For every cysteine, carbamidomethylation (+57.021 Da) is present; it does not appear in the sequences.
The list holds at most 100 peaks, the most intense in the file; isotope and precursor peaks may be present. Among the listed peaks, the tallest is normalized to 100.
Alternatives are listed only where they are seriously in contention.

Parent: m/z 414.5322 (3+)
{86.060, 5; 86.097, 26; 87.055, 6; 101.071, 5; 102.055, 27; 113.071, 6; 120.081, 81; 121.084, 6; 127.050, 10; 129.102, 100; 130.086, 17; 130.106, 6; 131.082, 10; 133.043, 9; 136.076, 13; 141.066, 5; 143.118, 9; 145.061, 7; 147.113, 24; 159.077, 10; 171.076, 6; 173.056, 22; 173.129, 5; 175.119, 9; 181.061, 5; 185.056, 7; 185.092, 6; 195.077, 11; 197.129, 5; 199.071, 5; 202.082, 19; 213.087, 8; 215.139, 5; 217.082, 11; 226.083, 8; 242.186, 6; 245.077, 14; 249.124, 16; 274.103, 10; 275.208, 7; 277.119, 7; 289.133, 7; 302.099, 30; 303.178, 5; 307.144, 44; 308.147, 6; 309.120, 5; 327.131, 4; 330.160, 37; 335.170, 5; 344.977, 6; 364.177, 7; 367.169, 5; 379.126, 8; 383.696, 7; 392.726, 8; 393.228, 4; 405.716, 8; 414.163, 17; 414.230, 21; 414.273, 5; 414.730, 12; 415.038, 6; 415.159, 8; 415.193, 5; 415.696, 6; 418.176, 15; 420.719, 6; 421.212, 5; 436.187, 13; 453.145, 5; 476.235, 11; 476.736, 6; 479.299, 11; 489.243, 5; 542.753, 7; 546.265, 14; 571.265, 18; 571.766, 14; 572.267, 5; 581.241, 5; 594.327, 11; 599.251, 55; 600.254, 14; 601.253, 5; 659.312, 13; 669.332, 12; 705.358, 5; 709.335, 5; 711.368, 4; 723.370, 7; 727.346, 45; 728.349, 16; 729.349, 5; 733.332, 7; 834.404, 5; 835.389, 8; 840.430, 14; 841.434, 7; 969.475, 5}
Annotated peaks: N immonium = 87.055, Q immonium = 101.071, E immonium = 102.055, F immonium = 120.081, F immonium isotope = 121.084, y1-H2O+ = 129.102, y1-NH3+ = 130.086, y1-H2O+ isotope = 130.106, y1+ = 147.113, a2+ = 249.124, y2+ = 275.208, b2+ = 277.119, y4+ = 479.299, y5+ = 594.327, y6-H2O+ = 705.358, y6+ = 723.370, y7-NH3+ = 834.404
Sequences that fit:
1. FENQQ(deam)DGFKK	probable, 90%
2. FEN(deam)QQDGFKK	unlikely, 10%
Positional isomers that this scan does not fully resolve.
Molecular formula: C55H80N14O19; Precursor error: +1.9 ppm; Matched intensity: 28%; Bond coverage: 6 of 9; Observed mass: 1240.575 Da; Residues whose order the peaks leave open: F1-E2, N3-Q4, G7-F8

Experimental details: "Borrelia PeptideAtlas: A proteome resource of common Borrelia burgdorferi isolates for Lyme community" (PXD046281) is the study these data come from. Taxon: Borreliella burgdorferi. Cultured spirochetes; membrane proteins enriched by surface biotinylation, total proteome fractionated by high pH reversed-phase chromatography; tryptic digests analysed by LC-MS/MS (Q Exactive and other instruments). Conditions of this sample: run type: fraction series; strain: B31-5A4; extract: total proteome, high pH reversed-phase fractionation; fraction: fraction 6.